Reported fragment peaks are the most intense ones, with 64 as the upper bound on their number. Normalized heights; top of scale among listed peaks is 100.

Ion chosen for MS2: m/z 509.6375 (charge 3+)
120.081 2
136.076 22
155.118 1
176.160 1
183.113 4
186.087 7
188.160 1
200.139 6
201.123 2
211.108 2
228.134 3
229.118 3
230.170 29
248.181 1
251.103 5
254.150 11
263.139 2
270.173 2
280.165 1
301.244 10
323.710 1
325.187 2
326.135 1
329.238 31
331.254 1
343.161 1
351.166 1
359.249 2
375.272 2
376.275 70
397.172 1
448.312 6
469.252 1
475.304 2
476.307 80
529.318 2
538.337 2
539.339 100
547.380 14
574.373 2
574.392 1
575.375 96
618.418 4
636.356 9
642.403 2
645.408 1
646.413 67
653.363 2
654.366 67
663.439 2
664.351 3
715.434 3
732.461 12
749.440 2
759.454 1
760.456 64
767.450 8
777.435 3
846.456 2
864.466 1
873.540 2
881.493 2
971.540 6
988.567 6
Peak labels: [(376.275, "y1 +K(+229.16)"), (539.339, "y2 +Y"), (270.173, "y2^2"), (654.366, "y3 +D"), (767.450, "y4 +L"), (881.493, "y5 +N"), (329.238, "b1 +(+229.16)-V"), (476.307, "b2 +F"), (575.375, "b3 +V"), (646.413, "b4 +A"), (760.456, "b5 +N"), (873.540, "b6 +L"), (988.567, "b7 +D"), (359.249, "y1-NH3"), (636.356, "y3-H2O"), (749.440, "y4-H2O"), (864.466, "y5-NH3"), (971.540, "b7-NH3"), (301.244, "a1"), (448.312, "a2"), (547.380, "a3"), (618.418, "a4"), (732.461, "a5"), (186.087, "int AN"), (200.139, "int NL-CO"), (201.123, "int LD-CO"), (228.134, "int NL"), (229.118, "int LD"), (343.161, "int NLD"), (120.081, "imm. F"), (136.076, "imm. Y"), (230.170, "whole tag")]
Possible sequences: {"(+229.16)-VFVANLDYK(+229.16)": "99%"}
PTMs: a TMT 6/10/11-plex tag on the N-terminus and a TMT 6/10/11-plex tag on K9; Calculated monoisotopic mass: 1525.8910 Da; Precursor mass error: -0.2 ppm; Bond coverage: 8 of 8; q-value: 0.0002; Taxon: Drosophila melanogaster

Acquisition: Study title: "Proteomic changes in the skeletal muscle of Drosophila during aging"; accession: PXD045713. Sample origin: Drosophila melanogaster. Conditions of this sample: run type: fraction series; strain: w1118; material: thorax (skeletal muscle), male; mixed conditions: age 1 week and 8 weeks; fraction: 11. Proteolysis: trypsin. Recorded with HCD fragmentation (instrument: Orbitrap Fusion).